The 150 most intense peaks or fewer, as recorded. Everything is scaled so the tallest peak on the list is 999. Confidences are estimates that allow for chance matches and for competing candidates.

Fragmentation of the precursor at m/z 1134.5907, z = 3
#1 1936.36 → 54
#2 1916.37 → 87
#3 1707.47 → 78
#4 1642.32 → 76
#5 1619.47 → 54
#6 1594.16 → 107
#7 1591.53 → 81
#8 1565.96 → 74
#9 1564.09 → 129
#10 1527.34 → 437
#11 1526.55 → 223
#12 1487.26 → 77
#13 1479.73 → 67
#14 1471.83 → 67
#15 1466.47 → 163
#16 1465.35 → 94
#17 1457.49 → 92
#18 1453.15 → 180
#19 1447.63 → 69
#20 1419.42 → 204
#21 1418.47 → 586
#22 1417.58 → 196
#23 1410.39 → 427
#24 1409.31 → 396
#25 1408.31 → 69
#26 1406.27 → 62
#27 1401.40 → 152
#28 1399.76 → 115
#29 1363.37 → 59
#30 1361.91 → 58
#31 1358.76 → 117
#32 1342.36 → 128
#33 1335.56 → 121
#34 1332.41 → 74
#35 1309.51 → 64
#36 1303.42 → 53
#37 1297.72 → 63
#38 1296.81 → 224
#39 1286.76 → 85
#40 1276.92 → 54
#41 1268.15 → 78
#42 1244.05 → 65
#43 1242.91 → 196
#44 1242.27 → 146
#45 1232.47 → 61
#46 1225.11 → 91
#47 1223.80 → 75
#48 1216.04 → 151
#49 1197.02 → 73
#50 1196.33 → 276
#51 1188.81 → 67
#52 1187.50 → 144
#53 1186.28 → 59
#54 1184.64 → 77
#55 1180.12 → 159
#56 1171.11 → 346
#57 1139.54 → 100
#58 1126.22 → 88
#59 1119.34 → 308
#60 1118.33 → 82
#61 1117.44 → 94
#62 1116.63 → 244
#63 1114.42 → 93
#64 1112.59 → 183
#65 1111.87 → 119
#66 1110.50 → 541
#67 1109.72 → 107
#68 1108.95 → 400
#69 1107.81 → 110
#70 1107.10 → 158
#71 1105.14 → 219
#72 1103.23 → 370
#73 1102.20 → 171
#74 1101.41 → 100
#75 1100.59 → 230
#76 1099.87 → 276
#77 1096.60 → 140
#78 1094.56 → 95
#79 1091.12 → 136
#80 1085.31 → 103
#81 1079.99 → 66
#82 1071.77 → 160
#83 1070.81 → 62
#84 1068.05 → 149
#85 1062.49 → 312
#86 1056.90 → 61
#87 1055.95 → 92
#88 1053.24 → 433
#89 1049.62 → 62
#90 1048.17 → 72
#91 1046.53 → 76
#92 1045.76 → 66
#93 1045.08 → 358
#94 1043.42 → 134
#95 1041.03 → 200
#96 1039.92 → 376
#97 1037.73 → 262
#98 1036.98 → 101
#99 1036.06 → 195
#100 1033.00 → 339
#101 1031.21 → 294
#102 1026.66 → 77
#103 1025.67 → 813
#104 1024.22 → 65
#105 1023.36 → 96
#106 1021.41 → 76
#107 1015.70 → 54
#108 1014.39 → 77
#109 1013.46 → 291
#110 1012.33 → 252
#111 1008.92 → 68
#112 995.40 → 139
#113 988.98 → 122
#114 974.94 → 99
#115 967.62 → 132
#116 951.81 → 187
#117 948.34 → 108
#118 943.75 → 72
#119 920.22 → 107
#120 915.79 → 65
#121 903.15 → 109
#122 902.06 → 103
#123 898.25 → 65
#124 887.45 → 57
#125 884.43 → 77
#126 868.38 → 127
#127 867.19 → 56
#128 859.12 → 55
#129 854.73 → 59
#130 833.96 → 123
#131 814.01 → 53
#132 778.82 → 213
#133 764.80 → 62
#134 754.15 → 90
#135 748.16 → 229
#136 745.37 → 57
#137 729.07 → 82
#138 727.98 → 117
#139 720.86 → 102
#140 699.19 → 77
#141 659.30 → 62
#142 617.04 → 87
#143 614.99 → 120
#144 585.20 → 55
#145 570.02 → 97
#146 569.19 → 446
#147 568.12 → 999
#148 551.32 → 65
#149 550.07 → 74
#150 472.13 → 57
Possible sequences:
- (+57.02)-STLITDGSSPINLFNTAFGLLGLGSDGQPPVQK, 0.40
Measured neutral mass: 3400.750 Da
Annotation:
568.12 y(5)
1110.50 b(21)++
569.19 y(5) M+1
1045.08 b(20)-H2O++
1012.33 y(10)
1417.58 b(28)++
1466.47 b(29)++
1242.27 y(24)++
995.40 y(10)-NH3
868.38 y(8)
1079.99 y(21)++
551.32 y(5)-NH3
745.37 b(7)
472.13 b(4)

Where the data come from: The proteins were cleaved with trypsin. Spectra were acquired by CID fragmentation. Fragment masses are of low resolution, good to about 0.5 m/z.